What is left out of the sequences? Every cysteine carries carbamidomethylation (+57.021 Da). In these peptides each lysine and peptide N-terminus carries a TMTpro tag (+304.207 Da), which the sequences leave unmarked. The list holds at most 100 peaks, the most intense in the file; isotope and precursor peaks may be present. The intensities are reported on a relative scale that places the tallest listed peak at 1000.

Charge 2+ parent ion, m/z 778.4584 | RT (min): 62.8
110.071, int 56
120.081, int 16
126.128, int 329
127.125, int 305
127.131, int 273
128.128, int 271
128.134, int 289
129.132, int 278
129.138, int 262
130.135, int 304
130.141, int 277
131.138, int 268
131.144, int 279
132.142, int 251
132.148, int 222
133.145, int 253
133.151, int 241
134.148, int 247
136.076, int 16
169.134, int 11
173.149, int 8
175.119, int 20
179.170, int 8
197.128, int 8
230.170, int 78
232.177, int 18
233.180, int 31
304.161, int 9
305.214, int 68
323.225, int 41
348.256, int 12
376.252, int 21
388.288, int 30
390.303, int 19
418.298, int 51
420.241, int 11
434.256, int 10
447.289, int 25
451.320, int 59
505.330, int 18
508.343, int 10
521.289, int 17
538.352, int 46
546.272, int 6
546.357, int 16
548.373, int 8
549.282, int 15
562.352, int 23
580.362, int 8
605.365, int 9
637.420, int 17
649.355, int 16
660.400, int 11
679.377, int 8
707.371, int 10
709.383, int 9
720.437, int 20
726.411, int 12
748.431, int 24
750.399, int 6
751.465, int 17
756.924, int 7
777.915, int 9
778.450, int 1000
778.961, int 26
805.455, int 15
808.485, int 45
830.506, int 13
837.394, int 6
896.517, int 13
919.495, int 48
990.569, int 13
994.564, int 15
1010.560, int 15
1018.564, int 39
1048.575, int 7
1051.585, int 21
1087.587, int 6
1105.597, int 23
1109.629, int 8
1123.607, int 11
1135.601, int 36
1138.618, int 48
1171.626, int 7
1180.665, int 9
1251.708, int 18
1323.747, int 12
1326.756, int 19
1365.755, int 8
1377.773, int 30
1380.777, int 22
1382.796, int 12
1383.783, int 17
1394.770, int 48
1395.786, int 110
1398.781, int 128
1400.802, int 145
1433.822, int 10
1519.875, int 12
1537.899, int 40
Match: LSGWGNVSK
Assignment confidence: high
Mods: only the fixed ones
Formula: C58[13C]14H116N14[15N]4O19
Error: +0.5 ppm
Intensity explained: 68%
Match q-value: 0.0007
Precursor neutral mass: 1554.902 Da
Peak identities:
ion	m/z
reporter	126.128
reporter	127.125
reporter	127.131
reporter	128.128
reporter	128.134
reporter	129.132
reporter	129.138
reporter	130.135
reporter	130.141
reporter	131.138
reporter	131.144
reporter	132.142
reporter	132.148
reporter	133.145
reporter	133.151
reporter	134.148
tag ion	305.214
a1	390.303
b1	418.298
y1	451.320
b2	505.330
y2	538.352
b3	562.352
y3	637.420
a4	720.437
b4	748.431
y4	751.465
b5	805.455
y5	808.485
b6	919.495
a7	990.569
y6	994.564
b7	1018.564
y7	1051.585
b8-H2O	1087.587
b8	1105.597
y8	1138.618

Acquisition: Organism: Rattus norvegicus. Sample conditions: material: hippocampus; time: young adult (8 weeks old at start); tmt mix: ethanol gavage and water gavage rats; fraction: 18. The peptides result from digestion with trypsin. The measurements were made on Q Exactive HF.